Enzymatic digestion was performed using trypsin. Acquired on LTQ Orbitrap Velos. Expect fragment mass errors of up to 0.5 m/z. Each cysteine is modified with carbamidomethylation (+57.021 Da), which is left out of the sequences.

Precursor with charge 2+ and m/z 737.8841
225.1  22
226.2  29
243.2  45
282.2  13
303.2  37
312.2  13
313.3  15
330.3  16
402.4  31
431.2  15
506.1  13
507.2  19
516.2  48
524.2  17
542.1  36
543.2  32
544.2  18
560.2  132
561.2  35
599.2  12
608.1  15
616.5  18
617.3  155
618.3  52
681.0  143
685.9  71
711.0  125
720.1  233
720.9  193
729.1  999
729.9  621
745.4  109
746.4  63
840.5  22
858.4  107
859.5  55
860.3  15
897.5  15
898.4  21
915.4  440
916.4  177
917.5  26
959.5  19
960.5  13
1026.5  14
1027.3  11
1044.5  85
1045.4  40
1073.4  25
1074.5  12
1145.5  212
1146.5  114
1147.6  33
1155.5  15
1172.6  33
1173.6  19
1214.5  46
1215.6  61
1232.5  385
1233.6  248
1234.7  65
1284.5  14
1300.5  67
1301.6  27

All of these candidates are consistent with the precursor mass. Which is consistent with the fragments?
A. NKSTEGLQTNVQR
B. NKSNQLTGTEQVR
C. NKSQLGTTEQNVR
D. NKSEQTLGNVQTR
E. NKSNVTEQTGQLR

Choice A (NKSTEGLQTNVQR). Tally of matched b and y ions: 21 for A, 10 for B, 12 for C, 9 for D and 9 for E.

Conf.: 99%
Interpreted peaks:
  225.1 b2-H2O+
  226.2 b2-NH3+
  243.2 b2+
  303.2 y2+
  402.4 y3+
  431.2 b4+
  516.2 y4+
  542.1 b5-H2O+
  560.2 b5+
  561.2 b5+ M+1
  617.3 y5+
  618.3 y5+ M+1
  681.0 y12++
  729.1 precursor-H2O++
  745.4 y6+
  746.4 y6+ M+1
  858.4 y7+ or b8+
  897.5 y8-H2O+
  898.4 y8-NH3+
  915.4 y8+
  916.4 y8+ M+1
  959.5 b9+
  960.5 b9+ M+1
  1026.5 y9-H2O+
  1027.3 y9-H2O+ M+1
  1044.5 y9+
  1073.4 b10+
  1074.5 b10+ M+1
  1145.5 y10+
  1146.5 y10+ M+1
  1172.6 b11+
  1173.6 b11+ M+1
  1214.5 y11-H2O+
  1215.6 y11-NH3+
  1232.5 y11+
  1233.6 y11+ M+1
  1300.5 b12+
  1301.6 b12+ M+1